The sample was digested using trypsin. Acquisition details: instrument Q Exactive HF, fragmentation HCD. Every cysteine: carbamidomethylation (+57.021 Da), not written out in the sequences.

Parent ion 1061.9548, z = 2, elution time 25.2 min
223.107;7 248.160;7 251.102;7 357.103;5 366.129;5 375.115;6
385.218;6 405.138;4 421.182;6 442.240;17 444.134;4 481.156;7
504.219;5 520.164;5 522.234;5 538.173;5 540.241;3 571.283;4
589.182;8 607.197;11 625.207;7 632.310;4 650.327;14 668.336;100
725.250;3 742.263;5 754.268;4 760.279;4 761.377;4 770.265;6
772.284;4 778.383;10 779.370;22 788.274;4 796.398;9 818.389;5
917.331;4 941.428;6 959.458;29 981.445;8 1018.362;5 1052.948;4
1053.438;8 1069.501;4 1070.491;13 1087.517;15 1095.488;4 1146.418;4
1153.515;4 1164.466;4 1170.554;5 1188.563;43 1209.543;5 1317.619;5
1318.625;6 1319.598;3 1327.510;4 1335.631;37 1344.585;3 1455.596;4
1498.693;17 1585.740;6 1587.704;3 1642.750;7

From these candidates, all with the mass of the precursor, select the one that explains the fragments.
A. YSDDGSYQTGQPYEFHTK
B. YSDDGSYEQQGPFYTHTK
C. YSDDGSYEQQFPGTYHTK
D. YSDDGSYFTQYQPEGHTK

The answer is D.

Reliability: 0.99
Explained peaks: y2 (248.160), y3 (385.218), y4 (442.240), y5 (571.283), y6 (668.336), y7 (796.398), y8 (959.458), y9 (1087.517), y10 (1188.563), y11 (1335.631), y12 (1498.693), y13 (1585.740), y14 (1642.750), b2 (251.102), b3 (366.129), b4 (481.156), b5 (538.173), b6 (625.207), b7 (788.274), b11 (1327.510), y6-H2O (650.327), y7-H2O (778.383), y7-NH3 (779.370), y9-H2O (1069.501), y9-NH3 (1070.491), y10-H2O (1170.554), y11-H2O (1317.619), b5-H2O (520.164), b6-H2O (607.197), b7-H2O (770.265), b8-H2O (917.331), a2 (223.107), a7 (760.279), parent-H2O++ (1052.948), parent-NH3++ (1053.438), int SDDG (375.115), int PEGH (421.182), int PEGHT (522.234), int YFTQ (540.241), y11-H2O M+1 (1318.625)